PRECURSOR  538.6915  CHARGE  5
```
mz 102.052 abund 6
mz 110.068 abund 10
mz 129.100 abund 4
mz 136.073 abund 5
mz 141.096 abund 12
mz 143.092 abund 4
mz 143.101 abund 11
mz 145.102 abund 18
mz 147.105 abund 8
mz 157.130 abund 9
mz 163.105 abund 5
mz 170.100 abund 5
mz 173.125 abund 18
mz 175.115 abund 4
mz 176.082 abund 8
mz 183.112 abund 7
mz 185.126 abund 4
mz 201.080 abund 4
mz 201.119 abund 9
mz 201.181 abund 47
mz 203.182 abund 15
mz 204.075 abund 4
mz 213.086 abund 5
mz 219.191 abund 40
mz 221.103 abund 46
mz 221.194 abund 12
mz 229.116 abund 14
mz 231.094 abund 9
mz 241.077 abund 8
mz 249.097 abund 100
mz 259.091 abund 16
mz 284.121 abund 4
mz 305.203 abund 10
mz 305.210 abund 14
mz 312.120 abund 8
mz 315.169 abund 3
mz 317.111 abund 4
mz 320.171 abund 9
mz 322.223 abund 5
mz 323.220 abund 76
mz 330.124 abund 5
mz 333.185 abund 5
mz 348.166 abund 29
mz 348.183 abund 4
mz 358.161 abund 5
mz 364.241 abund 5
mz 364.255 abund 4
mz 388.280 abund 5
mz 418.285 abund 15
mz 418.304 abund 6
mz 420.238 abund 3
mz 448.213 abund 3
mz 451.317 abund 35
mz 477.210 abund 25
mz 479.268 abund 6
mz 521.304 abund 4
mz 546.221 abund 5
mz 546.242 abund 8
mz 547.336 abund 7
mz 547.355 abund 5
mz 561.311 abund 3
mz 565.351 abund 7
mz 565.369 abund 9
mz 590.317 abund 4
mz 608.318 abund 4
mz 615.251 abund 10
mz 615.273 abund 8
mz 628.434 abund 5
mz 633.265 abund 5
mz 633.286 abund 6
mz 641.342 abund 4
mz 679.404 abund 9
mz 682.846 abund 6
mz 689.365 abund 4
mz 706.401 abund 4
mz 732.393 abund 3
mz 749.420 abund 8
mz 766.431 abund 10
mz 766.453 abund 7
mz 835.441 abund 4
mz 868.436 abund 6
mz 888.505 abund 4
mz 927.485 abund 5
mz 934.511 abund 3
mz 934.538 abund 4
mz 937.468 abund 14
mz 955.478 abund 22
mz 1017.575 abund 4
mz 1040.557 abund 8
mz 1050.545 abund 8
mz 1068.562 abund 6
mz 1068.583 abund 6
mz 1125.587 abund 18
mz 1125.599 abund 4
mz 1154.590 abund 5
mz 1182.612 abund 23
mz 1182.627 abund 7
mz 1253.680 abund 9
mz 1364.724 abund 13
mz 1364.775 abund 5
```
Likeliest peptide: (+304.21)-Q(-17.03)HVESSLGGVTVEEAISNNK(+304.21) (prob. 0.70)
Neutral mass: 2688.421 Da
Identified fragments: 451.317 y1; 565.369 y2; 679.404 y3; 766.431 y4; 868.436 b5; 955.478 b6; 1068.562 b7; 1125.587 b8; 1182.612 b9; 641.342 b10^2+; 749.420 y4-NH3; 937.468 b6-H2O; 1050.545 b7-H2O; 1364.724 b11-H2O; 682.846 b11-H2O^2+; 732.393 b12-H2O^2+; 927.485 a6; 110.068 immonium H

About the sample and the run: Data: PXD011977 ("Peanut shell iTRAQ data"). Derived from Arachis hypogaea. Sample conditions: run type: fraction series; material: shell; extract: high-pH reversed-phase peptide fraction; itraq channels: mixed treatment conditions. Proteins were subjected to digestion with trypsin. The measurements were made on TripleTOF 5600.